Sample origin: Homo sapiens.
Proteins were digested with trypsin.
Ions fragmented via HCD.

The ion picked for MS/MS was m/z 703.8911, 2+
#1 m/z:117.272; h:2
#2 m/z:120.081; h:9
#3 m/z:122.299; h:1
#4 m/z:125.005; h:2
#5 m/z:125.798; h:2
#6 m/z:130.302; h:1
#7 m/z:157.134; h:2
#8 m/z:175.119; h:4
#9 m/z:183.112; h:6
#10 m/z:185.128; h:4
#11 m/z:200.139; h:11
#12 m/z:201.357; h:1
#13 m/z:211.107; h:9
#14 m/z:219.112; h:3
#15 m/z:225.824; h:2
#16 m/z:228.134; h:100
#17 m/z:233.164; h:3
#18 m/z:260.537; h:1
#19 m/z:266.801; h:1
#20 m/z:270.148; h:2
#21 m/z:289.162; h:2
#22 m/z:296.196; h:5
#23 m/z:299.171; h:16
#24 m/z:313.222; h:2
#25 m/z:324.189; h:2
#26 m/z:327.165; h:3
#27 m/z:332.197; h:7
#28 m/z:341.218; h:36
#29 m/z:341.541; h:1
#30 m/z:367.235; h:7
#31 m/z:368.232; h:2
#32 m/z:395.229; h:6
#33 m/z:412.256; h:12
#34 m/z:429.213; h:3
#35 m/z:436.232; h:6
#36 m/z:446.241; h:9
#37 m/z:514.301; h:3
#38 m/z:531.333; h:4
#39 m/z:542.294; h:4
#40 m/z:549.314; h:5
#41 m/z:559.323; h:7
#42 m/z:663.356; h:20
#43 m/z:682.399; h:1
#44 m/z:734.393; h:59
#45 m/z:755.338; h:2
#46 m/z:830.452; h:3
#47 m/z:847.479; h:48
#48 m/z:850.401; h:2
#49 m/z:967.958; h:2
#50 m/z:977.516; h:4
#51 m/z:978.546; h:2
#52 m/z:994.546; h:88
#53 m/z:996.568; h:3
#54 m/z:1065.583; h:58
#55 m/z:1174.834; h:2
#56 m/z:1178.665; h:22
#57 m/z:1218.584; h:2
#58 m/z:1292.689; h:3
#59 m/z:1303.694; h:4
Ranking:
1. LNLAFIANLFNR at M+1 - 0.90
Modifications: none; Calculated monoisotopic mass: 1404.7878 Da; Source protein: Plastin-2 (LCP1, P13796); Protein's organism: Homo sapiens; Order not fixed by the main ion series: L1-N2
Fragment matches: F immonium (120.081); int LA-28 (157.134); y1 (175.119); int LA (185.128); a2 (200.139); b2-17 (211.107); int AF (219.112); b2 (228.134); y2 (289.162); int NLA (299.171); a3 (313.222); b3-17 (324.189); int LAF (332.197); b3 (341.218); b4-17 (395.229); b4 (412.256); y3 (436.232); int NLAF (446.241); b5-17 (542.294); y4 (549.314); b5 (559.323); y5 (663.356); y6 (734.393); y7-17 (830.452); y7 (847.479); y8-17 (977.516); y8 (994.546); y9 (1065.583); y10 (1178.665)